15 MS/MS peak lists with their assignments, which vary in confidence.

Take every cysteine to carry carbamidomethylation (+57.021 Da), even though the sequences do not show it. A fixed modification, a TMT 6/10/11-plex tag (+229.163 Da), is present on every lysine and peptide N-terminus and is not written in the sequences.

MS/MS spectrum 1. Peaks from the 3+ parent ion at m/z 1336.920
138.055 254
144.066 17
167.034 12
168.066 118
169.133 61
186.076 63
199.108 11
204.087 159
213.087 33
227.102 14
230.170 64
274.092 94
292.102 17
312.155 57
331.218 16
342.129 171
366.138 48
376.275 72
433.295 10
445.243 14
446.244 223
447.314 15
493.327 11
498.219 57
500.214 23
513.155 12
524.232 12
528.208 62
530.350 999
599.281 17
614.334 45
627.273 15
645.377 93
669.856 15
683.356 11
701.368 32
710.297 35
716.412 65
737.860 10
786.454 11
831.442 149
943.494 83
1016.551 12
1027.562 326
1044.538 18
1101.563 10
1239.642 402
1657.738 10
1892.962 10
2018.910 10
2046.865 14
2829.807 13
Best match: TDPASLETGQDS(ph)EDDSGEPEDWVPDPVDADPGK - 0.75; or TDPASLETGQDSEDDS(ph)GEPEDWVPDPVDADPGK - 0.20
Taxon: Homo sapiens
Fragment assignments under the best match:
* 530.35 = y3+
* 1239.64 = y10+
* 1027.56 = y8+
* 446.24 = b2+
* 342.13 = internal-PED
* 831.44 = y6+
* 645.38 = y4+
* 943.49 = b7+
* 376.28 = y1+
* 716.41 = y5+
* 230.17 = intact tag
* 528.21 = internal-PEDW
* 312.16 = internal-VPD
* 498.22 = internal-PVDAD
* 614.33 = b4+
* 213.09 = internal-DP
* 701.37 = b5+
* 1044.54 = b8+
* 331.22 = b1+
* 669.86 = y11++
* 627.27 = internal-PEDWV
* 227.10 = internal-EP
* 1016.55 = a8+
* 524.23 = internal-PDPVD
* 199.11 = internal-EP-CO
* 683.36 = b5-H2O+
* 1657.74 = b14-H3PO4+
* 433.30 = y2+
* 1101.56 = b9+

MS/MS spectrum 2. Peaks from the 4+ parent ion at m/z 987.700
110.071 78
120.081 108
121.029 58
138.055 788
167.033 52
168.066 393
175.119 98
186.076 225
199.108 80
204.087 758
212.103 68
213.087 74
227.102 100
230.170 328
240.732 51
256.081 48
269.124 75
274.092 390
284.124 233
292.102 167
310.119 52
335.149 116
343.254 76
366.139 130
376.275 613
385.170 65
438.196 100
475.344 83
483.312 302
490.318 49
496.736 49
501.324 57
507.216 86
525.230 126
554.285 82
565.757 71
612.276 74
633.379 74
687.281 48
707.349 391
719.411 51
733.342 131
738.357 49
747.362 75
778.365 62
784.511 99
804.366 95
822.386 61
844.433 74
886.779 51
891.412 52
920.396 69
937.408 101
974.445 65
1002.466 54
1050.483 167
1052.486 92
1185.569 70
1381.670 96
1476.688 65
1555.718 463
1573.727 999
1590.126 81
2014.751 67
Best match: LAS(ph)PS(ph)GSTSSGLEVVAPEGTSAPGGGPGTLDDSATICR - 0.55; or LAS(ph)PSGS(ph)TSSGLEVVAPEGTSAPGGGPGTLDDSATICR - 0.15; or LASPS(ph)GS(ph)TSSGLEVVAPEGTSAPGGGPGTLDDSATICR - 0.10
Fragment assignments under the best match:
* 1573.73 = y16+
* 1555.72 = y16-H2O+
* 707.35 = y6+
* 230.17 = intact tag
* 483.31 = b3-H3PO4+
* 284.12 = internal-PEG
* 1050.48 = y9+
* 335.15 = y2+
* 937.41 = y8+
* 175.12 = y1+
* 804.37 = y7-H2O+
* 343.25 = b1+
* 747.36 = b5-H3PO4+
* 269.12 = internal-PGGG
* 212.10 = internal-PGG
* 385.17 = internal-PEGT
* 1476.69 = y15+
* 778.37 = y16-H2O++
* 822.39 = y7+
* 891.41 = b7-H3PO4+

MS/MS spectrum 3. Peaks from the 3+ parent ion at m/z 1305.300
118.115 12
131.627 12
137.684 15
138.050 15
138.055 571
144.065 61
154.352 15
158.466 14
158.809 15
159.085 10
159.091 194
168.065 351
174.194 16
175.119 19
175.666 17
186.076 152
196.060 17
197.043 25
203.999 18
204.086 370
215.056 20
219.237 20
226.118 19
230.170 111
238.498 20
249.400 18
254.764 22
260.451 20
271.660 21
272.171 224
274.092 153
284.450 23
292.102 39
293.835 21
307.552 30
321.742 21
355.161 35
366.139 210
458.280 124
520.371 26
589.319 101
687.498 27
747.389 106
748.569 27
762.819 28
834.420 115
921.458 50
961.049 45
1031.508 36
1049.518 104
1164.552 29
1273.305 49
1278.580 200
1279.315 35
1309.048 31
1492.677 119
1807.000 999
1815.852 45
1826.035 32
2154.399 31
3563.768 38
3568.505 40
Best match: VEMGTSSQNDVDMSWIPQETLNQINKAS(ph)PR - 0.85; or VEMGTSSQNDVDMSWIPQET(ph)LNQINKASPR - 0.05
Taxon: Homo sapiens
Residues the ladder does not order: V1-E2, G4-T5, N9-D10, V11-D12, M13-S28
Fragment assignments under the best match:
* 1807.00 = y14-H3PO4+
* 272.17 = y2+
* 1278.58 = b10+
* 159.09 = Imm-W
* 458.28 = b2+
* 1492.68 = b12+
* 834.42 = b6+
* 230.17 = intact tag
* 747.39 = b5+
* 1049.52 = b8+
* 589.32 = b3+
* 921.46 = b7+
* 1031.51 = b8-H2O+
* 355.16 = internal-PQE
* 175.12 = y1+
* 226.12 = internal-PQ

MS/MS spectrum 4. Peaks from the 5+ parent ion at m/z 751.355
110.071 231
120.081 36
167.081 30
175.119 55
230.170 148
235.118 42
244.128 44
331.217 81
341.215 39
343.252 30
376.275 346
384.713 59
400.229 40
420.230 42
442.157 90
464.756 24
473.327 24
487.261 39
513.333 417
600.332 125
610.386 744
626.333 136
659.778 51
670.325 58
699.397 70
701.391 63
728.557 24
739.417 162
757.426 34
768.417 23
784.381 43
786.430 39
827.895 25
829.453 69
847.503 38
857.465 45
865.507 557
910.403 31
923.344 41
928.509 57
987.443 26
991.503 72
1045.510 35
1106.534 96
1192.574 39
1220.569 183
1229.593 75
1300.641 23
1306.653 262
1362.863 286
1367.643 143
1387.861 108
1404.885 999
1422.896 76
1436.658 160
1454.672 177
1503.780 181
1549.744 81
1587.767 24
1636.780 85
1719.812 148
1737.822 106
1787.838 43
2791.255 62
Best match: TPSELHNDNFSLS(ph)TIAEGSHPNDDPSAPHK - 0.35; or TPSELHNDNFS(ph)LSTIAEGSHPNDDPSAPHK - 0.30; or TPSELHNDNFSLST(ph)IAEGSHPNDDPSAPHK - 0.15; or TPS(ph)ELHNDNFSLSTIAEGSHPNDDPSAPHK - 0.05
Fragment assignments under the best match:
* 610.39 = y3+
* 865.51 = y6+
* 513.33 = y2+
* 376.28 = y1+
* 1306.65 = y10+
* 110.07 = Imm-H
* 1220.57 = b9-NH3+
* 1454.67 = b11-NH3+
* 739.42 = b5-H2O+
* 230.17 = intact tag
* 1367.64 = b10-NH3+
* 626.33 = b4-H2O+
* 1106.53 = b8-NH3+
* 442.16 = internal-PNDD
* 331.22 = b1+
* 991.50 = b7-NH3+
* 784.38 = b12-NH3++
* 1787.84 = y15+
* 235.12 = internal-HP
* 1192.57 = y9-NH3+
* 341.22 = y4++
* 847.50 = y6-H2O+
* 120.08 = Imm-F
* 757.43 = b5+
* 1587.77 = y13+

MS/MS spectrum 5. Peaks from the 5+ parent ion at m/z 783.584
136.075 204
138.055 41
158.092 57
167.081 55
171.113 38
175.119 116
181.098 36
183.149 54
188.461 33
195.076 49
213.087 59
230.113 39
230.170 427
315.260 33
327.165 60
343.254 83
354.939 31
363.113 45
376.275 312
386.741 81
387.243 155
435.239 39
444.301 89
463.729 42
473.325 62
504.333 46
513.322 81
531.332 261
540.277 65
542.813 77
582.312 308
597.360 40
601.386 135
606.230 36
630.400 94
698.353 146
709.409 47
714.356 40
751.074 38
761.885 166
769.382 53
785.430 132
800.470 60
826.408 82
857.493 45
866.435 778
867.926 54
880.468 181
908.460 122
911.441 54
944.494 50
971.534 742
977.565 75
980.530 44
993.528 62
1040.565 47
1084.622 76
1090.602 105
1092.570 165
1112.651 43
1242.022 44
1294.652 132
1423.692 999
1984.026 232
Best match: ITSVS(ph)TGNLCTEEQTPPPRPEAYPIPTQTYTR - 0.60; or ITSVST(ph)GNLCTEEQTPPPRPEAYPIPTQTYTR - 0.30
Taxon: Homo sapiens
Fragment assignments under the best match:
* 866.44 = y7+
* 971.53 = b8-H3PO4+
* 230.17 = intact tag
* 531.33 = b3+
* 1984.03 = y17+
* 136.08 = Imm-Y
* 175.12 = y1+
* 630.40 = b4+
* 444.30 = b2+
* 343.25 = b1+
* 513.32 = b3-H2O+
* 1084.62 = b9-H3PO4+
* 540.28 = y4+
* 327.17 = internal-QTP
* 800.47 = b6-H3PO4+
* 158.09 = y1-NH3+
* 911.44 = y23+++
* 769.38 = y6+
* 857.49 = b7-H3PO4+
* 714.36 = internal-PRPEAY
* 315.26 = a1+

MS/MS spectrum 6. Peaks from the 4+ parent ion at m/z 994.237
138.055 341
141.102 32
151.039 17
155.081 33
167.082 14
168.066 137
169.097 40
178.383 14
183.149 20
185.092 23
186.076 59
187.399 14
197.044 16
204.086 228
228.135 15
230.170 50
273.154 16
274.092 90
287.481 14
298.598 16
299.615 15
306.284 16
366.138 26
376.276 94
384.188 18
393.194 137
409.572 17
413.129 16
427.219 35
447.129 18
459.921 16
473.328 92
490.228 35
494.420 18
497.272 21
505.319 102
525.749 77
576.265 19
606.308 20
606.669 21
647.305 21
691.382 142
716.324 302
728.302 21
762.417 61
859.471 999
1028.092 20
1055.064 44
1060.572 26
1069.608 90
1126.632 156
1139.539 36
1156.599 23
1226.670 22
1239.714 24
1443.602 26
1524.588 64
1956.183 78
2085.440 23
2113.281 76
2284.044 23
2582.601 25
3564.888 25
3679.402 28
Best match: CGEAS(ph)PPSAACGSPASQLVATPSLELGPIPAGEEK - 0.80
Fragment assignments:
* 859.47 = y6+
* 716.32 = b5-H3PO4+
* 1126.63 = y9+
* 691.38 = y4+
* 505.32 = y2+
* 376.28 = y1+
* 1069.61 = y8+
* 762.42 = y5+
* 230.17 = intact tag
* 169.10 = internal-PA
* 1139.54 = b10-H3PO4+
* 427.22 = internal-PSLE
* 155.08 = internal-GP
* 141.10 = internal-PA-CO
* 1239.71 = y10+
* 185.09 = internal-PS
* 497.27 = internal-PASQL
* 647.31 = b4+
* 576.27 = b3+
* 384.19 = internal-PASQ
* 167.08 = internal-PS-H2O

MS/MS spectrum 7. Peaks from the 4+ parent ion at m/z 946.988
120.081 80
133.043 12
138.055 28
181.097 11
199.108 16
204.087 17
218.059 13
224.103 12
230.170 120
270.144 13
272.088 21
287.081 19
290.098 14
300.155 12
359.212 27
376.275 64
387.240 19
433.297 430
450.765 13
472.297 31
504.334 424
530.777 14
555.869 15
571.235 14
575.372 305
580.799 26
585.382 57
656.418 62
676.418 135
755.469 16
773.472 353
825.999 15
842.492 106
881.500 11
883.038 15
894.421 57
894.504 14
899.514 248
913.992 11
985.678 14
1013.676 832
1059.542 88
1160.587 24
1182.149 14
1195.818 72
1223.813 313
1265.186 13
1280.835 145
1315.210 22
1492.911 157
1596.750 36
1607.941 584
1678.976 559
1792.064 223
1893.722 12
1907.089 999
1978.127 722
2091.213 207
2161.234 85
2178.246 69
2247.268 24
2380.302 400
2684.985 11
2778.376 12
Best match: ELLAKPIGPDDAIDALSSDFTCGS(ph)PTAAGK - 0.99
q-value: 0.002
Residues the ladder does not order: P9-D10, S18-D19, F20-S24
Fragment assignments:
* 1907.09 = b14+
* 1013.68 = b5+
* 1978.13 = b15+
* 1607.94 = b11+
* 1678.98 = b12+
* 433.30 = y2+
* 504.33 = y3+
* 2380.30 = b19+
* 773.47 = y6+
* 1223.81 = b7+
* 575.37 = y4+
* 899.51 = y8-H3PO4+
* 1792.06 = b13+
* 2091.21 = b16+
* 1492.91 = b10+
* 1280.84 = b8+
* 676.42 = y5+
* 230.17 = intact tag
* 842.49 = y7-H3PO4+
* 1059.54 = y9-H3PO4+
* 2161.23 = b17-NH3+
* 120.08 = Imm-F
* 1195.82 = a7+
* 2178.25 = b17+
* 376.28 = y1+
* 656.42 = b4+
* 585.38 = b3+
* 1596.75 = y14-H3PO4+
* 472.30 = b2+
* 359.21 = b1+
* 580.80 = y10-H3PO4++
* 2247.27 = b18-H2O+
* 1160.59 = y10-H3PO4+
* 272.09 = internal-SSD-H2O
* 387.24 = y6++
* 199.11 = internal-PT
* 555.87 = b6++
* 290.10 = internal-SSD
* 985.68 = a5+
* 1182.15 = b19-NH3++
* 270.14 = internal-PTA
* 218.06 = internal-CG
* 300.16 = internal-DAI
* 133.04 = Imm-C(cam)
* 181.10 = internal-PT-H2O

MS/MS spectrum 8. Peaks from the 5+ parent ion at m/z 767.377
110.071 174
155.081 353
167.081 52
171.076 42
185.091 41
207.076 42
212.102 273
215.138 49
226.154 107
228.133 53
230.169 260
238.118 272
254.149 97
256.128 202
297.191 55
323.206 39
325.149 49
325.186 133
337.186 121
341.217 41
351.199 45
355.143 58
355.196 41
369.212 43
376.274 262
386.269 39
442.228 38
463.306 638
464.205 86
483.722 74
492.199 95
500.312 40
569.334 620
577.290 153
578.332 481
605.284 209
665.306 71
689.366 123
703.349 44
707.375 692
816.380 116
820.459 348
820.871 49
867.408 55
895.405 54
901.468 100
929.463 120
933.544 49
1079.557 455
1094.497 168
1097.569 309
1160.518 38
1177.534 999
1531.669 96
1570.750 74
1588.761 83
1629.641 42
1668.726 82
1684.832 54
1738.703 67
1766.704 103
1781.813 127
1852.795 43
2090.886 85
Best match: RNS(ph)PMAQT(ph)PPCHLPNIPGVTSPGTLIEDSK - 0.98
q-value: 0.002
Taxon: Homo sapiens
Residues the ladder does not order: S3-M5, T8-C11, L13-N15, I16-T24
Fragment assignments:
* 1177.53 = b8-H3PO4+
* 707.38 = y4+
* 463.31 = y2+
* 569.33 = b3-H3PO4+
* 578.33 = y3+
* 155.08 = internal-PG
* 820.46 = y5+
* 212.10 = internal-PN
* 238.12 = internal-PGT-H2O
* 376.27 = y1+
* 230.17 = intact tag
* 605.28 = internal-PPCHL
* 256.13 = internal-PGT
* 110.07 = Imm-H
* 1094.50 = b7+
* 325.19 = internal-LPN
* 1781.81 = b13-H3PO4+
* 689.37 = y4-H2O+
* 1766.70 = b12+
* 254.15 = internal-PGV
* 1531.67 = b11-H3PO4+
* 492.20 = internal-PPCH
* 2090.89 = b15+
* 1668.73 = b12-H3PO4+
* 483.72 = b6++
* 1738.70 = a12+
* 355.14 = internal-PPC
* 867.41 = a5+
* 895.41 = b5+
* 228.13 = internal-NI
* 167.08 = internal-SP-H2O
* 215.14 = internal-TL
* 933.54 = y6+
* 369.21 = internal-PGTL
* 1629.64 = b11+
* 355.20 = internal-PGVT
* 185.09 = internal-SP
* 500.31 = b2+
* 386.27 = b1+
* 442.23 = internal-PGVTS

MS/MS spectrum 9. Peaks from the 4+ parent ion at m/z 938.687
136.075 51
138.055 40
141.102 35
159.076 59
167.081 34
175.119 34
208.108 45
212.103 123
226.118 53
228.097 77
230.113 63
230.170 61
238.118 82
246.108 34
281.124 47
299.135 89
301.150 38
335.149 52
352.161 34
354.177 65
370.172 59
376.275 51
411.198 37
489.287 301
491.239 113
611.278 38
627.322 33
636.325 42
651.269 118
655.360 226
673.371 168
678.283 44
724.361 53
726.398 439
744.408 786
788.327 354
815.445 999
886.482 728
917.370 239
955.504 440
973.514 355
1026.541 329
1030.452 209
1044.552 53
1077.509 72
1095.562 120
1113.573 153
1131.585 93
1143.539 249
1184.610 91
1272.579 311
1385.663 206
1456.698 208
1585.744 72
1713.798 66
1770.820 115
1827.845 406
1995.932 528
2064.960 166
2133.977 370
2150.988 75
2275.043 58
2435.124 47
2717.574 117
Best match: STAPSAAASASASAAASS(ph)PAGGGAEALELLEHCGVCR - 0.60; or STAPSAAASASAS(ph)AAASSPAGGGAEALELLEHCGVCR - 0.30; or STAPSAAASAS(ph)ASAAASSPAGGGAEALELLEHCGVCR - 0.05
Taxon: Homo sapiens
Fragment assignments under the best match:
* 815.45 = b7+
* 744.41 = b6+
* 886.48 = b8+
* 1995.93 = y19+
* 955.50 = b9-H2O+
* 726.40 = b6-H2O+
* 1827.85 = y17+
* 973.51 = b9+
* 788.33 = y6+
* 1026.54 = b10-H2O+
* 1272.58 = y10+
* 489.29 = b3+
* 1143.54 = y9+
* 917.37 = y7+
* 655.36 = b5-H2O+
* 1030.45 = y8+
* 1456.70 = y12+
* 1385.66 = y11+
* 673.37 = b5+
* 2064.96 = y20-H3PO4+
* 1113.57 = b11-H2O+
* 212.10 = internal-SAA-H2O
* 651.27 = y5+
* 1770.82 = y16+
* 491.24 = y4+
* 1131.59 = b11+
* 1184.61 = b12-H2O+
* 228.10 = internal-SAS-H2O
* 1585.74 = y13+
* 1713.80 = y15+
* 230.11 = internal-SAA
* 230.17 = intact tag
* 159.08 = internal-SA
* 1044.55 = b10+
* 226.12 = internal-PAG
* 335.15 = y2+
* 301.15 = internal-SAAA
* 411.20 = internal-PAGGGA
* 246.11 = internal-SAS
* 175.12 = y1+

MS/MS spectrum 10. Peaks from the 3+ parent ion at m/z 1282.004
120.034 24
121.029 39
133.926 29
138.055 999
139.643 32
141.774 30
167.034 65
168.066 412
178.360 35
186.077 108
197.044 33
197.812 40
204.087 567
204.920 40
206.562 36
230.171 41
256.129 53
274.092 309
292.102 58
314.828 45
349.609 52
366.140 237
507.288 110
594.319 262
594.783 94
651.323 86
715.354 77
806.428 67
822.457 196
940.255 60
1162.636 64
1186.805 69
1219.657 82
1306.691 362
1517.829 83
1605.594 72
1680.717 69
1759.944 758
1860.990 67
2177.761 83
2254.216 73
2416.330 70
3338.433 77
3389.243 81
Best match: AHSS(ph)PASLQLGAVSPGTLTPTGVVSGPAATPTAQHLR - 0.50; or AHS(ph)SPASLQLGAVSPGTLTPTGVVSGPAATPTAQHLR - 0.30; or AHSSPAS(ph)LQLGAVSPGTLTPTGVVSGPAATPTAQHLR - 0.05
Taxon: Homo sapiens
Fragment assignments under the best match:
* 1759.94 = y18+
* 1306.69 = y13+
* 594.32 = b4-H3PO4+
* 822.46 = y7+
* 507.29 = b3-H2O+
* 594.78 = b9++
* 651.32 = b10++
* 1517.83 = b14-H3PO4+
* 1219.66 = y12+
* 715.35 = b12++
* 1860.99 = y19+
* 1162.64 = y11+
* 256.13 = internal-PAS
* 230.17 = intact tag

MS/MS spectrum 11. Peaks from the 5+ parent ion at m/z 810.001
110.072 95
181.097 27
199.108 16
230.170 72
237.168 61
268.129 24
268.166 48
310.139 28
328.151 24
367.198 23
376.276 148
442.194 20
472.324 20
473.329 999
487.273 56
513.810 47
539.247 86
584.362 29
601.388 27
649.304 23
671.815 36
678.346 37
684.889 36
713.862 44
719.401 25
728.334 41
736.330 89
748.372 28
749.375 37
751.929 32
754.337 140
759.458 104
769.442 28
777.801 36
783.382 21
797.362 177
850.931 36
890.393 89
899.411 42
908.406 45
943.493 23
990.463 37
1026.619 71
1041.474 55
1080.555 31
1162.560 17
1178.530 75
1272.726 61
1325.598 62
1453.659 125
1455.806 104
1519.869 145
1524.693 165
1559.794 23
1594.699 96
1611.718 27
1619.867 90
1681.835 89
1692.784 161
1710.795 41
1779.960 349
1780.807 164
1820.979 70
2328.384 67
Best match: TSS(ph)VVEEHFQASVSPTEAAPPATGDQSPGLGTQPK - 0.45; or TS(ph)SVVEEHFQASVSPTEAAPPATGDQSPGLGTQPK - 0.40; or T(ph)SSVVEEHFQASVSPTEAAPPATGDQSPGLGTQPK - 0.10
Taxon: Homo sapiens
Fragment assignments under the best match:
* 473.33 = y2+
* 1779.96 = y16+
* 797.36 = b12-H2O++
* 1524.69 = b11+
* 1780.81 = b14-NH3+
* 1692.78 = b13-H2O+
* 376.28 = y1+
* 754.34 = b11-NH3++
* 1453.66 = b10+
* 759.46 = y5+
* 1594.70 = b12-NH3+
* 110.07 = Imm-H
* 1681.84 = y31++
* 539.25 = internal-PPATGD
* 1178.53 = b8+
* 230.17 = intact tag
* 1026.62 = y8+
* 1325.60 = b9+
* 237.17 = y2++
* 487.27 = b3-H3PO4+
* 1041.47 = b7+
* 268.17 = internal-PGL
* 513.81 = y8++
* 713.86 = b11-H3PO4++
* 899.41 = b14++
* 1710.80 = b13+
* 678.35 = b10-H3PO4++
* 1080.56 = b8-H3PO4+
* 584.36 = y3-NH3+
* 310.14 = internal-PTE-H2O
* 601.39 = y3+
* 1611.72 = b12+
* 181.10 = internal-PT-H2O
* 328.15 = internal-PTE
* 943.49 = b7-H3PO4+
* 367.20 = internal-PPAT
* 783.38 = b5+
* 442.19 = internal-PATGD
* 199.11 = internal-PT

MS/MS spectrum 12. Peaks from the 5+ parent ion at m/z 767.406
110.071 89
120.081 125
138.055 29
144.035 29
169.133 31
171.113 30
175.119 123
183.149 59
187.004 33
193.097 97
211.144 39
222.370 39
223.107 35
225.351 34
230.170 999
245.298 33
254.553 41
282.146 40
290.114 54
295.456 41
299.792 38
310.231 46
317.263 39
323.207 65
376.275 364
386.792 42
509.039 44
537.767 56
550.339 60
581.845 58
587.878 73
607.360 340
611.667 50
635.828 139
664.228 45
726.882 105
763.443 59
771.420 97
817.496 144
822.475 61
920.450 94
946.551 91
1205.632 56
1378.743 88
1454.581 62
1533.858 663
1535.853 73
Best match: RAS(ph)AGPAPGPVVTAEGLHPSLPSPTGNSTPLGSSK - 0.55
Fragment assignments:
* 230.17 = intact tag
* 376.28 = y1+
* 607.36 = y4+
* 817.50 = y6+
* 635.83 = b11++
* 726.88 = b13-H2O++
* 920.45 = b7+
* 110.07 = Imm-H
* 822.48 = b7-H3PO4+
* 550.34 = y3+
* 537.77 = b9++
* 282.15 = internal-PSP

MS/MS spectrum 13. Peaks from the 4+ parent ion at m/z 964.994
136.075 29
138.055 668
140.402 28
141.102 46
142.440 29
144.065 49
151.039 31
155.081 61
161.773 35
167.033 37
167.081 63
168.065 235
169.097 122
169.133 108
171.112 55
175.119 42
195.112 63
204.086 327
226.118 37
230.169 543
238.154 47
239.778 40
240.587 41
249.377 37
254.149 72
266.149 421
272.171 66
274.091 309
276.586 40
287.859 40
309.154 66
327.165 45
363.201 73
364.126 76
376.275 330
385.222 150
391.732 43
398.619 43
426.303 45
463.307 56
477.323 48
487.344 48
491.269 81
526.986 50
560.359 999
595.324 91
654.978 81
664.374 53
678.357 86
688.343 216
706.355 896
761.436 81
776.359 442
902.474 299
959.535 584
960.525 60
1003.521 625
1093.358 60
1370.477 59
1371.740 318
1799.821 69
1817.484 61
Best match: SSSSQPVTPVS(ph)PVWSPGVAPTQPPAFPTSNPSK - 0.65; or SSSSQPVTPVSPVWS(ph)PGVAPTQPPAFPTSNPSK - 0.20
Taxon: Homo sapiens
Fragment assignments under the best match:
* 560.36 = y3+
* 706.36 = b5+
* 1003.52 = b8+
* 959.54 = y7+
* 230.17 = intact tag
* 266.15 = internal-PPA
* 376.28 = y1+
* 1371.74 = y11+
* 902.47 = b7+
* 688.34 = b5-H2O+
* 169.10 = internal-AP
* 678.36 = a5+
* 761.44 = y5+
* 491.27 = b3+
* 364.13 = internal-PVS(ph)
* 254.15 = internal-PGV
* 272.17 = y3-NH3++
* 309.15 = internal-PTQ-H2O
* 195.11 = internal-PP
* 155.08 = internal-PG
* 463.31 = y2+
* 171.11 = internal-VA
* 141.10 = internal-AP-CO
* 327.17 = internal-PTQ
* 226.12 = internal-QP

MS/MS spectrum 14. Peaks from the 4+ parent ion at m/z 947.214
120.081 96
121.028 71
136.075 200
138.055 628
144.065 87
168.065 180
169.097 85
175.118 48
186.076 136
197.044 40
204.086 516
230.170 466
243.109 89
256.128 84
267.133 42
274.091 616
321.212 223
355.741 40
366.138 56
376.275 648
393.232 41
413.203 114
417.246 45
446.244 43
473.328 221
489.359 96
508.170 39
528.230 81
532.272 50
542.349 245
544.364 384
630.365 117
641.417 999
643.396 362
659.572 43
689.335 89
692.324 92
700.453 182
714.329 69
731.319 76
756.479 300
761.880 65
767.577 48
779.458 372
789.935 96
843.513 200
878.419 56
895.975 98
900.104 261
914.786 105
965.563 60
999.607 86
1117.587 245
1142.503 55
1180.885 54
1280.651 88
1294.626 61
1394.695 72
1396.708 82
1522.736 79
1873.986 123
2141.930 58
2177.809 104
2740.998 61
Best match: LAQTLSCNYNQPSLDDVSVVDSSPASS(ph)PPAK - 0.75; or LAQTLSCNYNQPSLDDVSVVDSSPAS(ph)SPPAK - 0.15
Taxon: Homo sapiens
Fragment assignments under the best match:
* 641.42 = y4+
* 376.28 = y1+
* 230.17 = intact tag
* 544.36 = y3+
* 643.40 = b4+
* 756.48 = b5+
* 1117.59 = b8+
* 542.35 = b3+
* 321.21 = y4++
* 136.08 = Imm-Y
* 843.51 = b6+
* 413.20 = internal-PSLD
* 1280.65 = b9+
* 256.13 = internal-SPA
* 528.23 = internal-PSLDD
* 1522.74 = b11+
* 1394.70 = b10+
* 965.56 = y8-H3PO4+
* 878.42 = y6-NH3+
* 532.27 = y8++

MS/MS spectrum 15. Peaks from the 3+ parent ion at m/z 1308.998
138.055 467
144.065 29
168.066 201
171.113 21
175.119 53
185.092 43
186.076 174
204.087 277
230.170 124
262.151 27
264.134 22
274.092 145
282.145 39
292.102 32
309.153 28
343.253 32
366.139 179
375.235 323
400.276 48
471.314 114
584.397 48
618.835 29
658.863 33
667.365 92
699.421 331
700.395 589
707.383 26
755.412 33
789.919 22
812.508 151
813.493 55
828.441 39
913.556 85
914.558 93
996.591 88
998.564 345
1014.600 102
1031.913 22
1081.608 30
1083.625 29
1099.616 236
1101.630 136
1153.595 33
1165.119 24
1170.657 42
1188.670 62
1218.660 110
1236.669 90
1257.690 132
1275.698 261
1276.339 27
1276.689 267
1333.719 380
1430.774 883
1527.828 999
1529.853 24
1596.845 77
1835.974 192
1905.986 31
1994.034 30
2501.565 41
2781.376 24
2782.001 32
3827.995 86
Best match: IGALDLTTSSSPTTTTQSPAAS(ph)PPPHTGQIPLDLSR - 0.98
Taxon: Homo sapiens
Residues the ladder does not order: P12-S22, G28-I30, P31-D33
Fragment assignments:
* 1527.83 = y14+
* 1430.77 = y13+
* 700.40 = y6+
* 1333.72 = y12+
* 998.56 = y9+
* 699.42 = b5+
* 375.24 = y3+
* 1275.70 = b11+
* 1099.62 = y10+
* 1835.97 = y18-H3PO4+
* 812.51 = b6+
* 1101.63 = b9+
* 1257.69 = b11-H2O+
* 230.17 = intact tag
* 471.31 = b3+
* 1218.66 = y11-H2O+
* 1014.60 = b8+
* 914.56 = b7+ 13C
* 667.37 = y12++
* 1236.67 = y11+
* 996.59 = b8-H2O+
* 913.56 = b7+
* 1596.85 = y15-H3PO4+
* 1188.67 = b10+
* 175.12 = y1+
* 584.40 = b4+
* 400.28 = b2+
* 185.09 = internal-SP
* 1170.66 = b10-H2O+
* 755.41 = y14-H2O++
* 343.25 = b1+
* 1081.61 = y10-H2O+
* 618.84 = y11++
* 1083.63 = b9-H2O+
* 262.15 = y2+
* 1276.34 = precursor-H3PO4+++
* 707.38 = y13-NH3++

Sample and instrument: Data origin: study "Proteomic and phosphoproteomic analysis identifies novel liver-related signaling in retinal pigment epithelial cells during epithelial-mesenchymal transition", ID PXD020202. The biological material was derived from Homo sapiens. Urea lysis, reduction/alkylation, trypsin digestion, TMT 10-plex labelling, high-pH reversed-phase fractionation (24 global, 12 Fe3+-IMAC phospho fractions), nano C18 LC on Q Exactive, data-dependent HCD top 12. Peptides were generated by digestion with trypsin. Acquisition was done on Q Exactive. Multiply charged fragments may be listed at their singly charged m/z, since the data were charge-deconvoluted.